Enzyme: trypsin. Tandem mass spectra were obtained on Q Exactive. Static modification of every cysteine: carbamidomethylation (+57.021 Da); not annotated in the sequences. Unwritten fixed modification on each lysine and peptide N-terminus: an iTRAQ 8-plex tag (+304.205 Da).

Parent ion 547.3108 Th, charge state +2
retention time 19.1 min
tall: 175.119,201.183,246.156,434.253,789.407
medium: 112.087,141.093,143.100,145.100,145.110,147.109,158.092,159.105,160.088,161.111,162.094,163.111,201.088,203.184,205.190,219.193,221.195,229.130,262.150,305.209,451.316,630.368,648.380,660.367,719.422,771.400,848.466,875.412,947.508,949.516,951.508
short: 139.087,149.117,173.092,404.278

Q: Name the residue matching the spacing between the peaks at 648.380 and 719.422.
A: The gap amounts to 71.042; the matching residue is alanine (A) at residue mass 71.037.

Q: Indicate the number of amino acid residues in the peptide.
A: It contains 7 residues.

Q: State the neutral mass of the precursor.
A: Evaluating 2 × (m/z − 1.00728) gives 1092.607 Da.

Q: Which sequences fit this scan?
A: ELTAEAR [0.95]

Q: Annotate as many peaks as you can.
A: 175.119: y(1) +R | 246.156: y(2) +A | 660.367: y(6) | 434.253: b(1) +E | 648.380: b(3) +LT | 719.422: b(4) +A | 848.466: b(5) +E | 158.092: y(1)-NH3 | 229.130: y(2)-NH3 | 112.087: R-NH3 immonium

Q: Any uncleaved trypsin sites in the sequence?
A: None present.

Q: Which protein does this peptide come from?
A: LIM and senescent cell antigen-like-containing domain protein 2 (LIMS2, Q7Z4I7), residues 172 to 178.